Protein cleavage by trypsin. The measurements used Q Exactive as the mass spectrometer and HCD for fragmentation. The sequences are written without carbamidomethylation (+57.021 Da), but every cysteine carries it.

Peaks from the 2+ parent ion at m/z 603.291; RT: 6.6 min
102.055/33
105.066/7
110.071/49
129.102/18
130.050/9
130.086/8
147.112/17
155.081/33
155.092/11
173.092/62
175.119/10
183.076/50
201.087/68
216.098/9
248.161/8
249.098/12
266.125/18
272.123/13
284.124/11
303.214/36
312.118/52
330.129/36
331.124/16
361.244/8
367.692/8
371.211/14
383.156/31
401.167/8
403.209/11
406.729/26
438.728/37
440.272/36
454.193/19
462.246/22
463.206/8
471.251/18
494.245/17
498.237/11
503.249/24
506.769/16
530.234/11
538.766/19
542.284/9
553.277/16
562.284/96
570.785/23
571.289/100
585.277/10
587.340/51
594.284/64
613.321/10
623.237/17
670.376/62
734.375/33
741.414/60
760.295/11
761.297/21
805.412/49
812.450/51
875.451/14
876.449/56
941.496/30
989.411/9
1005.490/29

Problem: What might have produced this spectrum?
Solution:
  EAEAAM[Oxidation]FHRK [0.99]

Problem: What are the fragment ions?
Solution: a1 102.055, imm H 110.071, y1-18 129.102, y1-17 130.086, y1 147.112, a2 173.092, b2-18 183.076, b2 201.087, internal AEA 272.123, y2 303.214, b3-18 312.118, b3 330.129, y5^2+ 367.692, y6-64^2+ 371.211, b4-18 383.156, b4 401.167, y6^2+ 403.209, y7-64^2+ 406.729, y7^2+ 438.728, y3 440.272, b5-18 454.193, y8-64^2+ 471.251, y8-18^2+ 494.245, y8^2+ 503.249, y9-64^2+ 506.769, b9^2+ 530.234, y9^2+ 538.766, precursor-64^2+ 571.289, y4 587.340, precursor-18^2+ 594.284, y5-64 670.376, y5 734.375, y6-64 741.414, y6 805.412, y7-64 812.450, y7 876.449, y8-64 941.496, y8 1005.490

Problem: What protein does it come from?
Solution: Isoform M1 of Pyruvate kinase PKM (PKM, P14618-2), residues 384 to 393.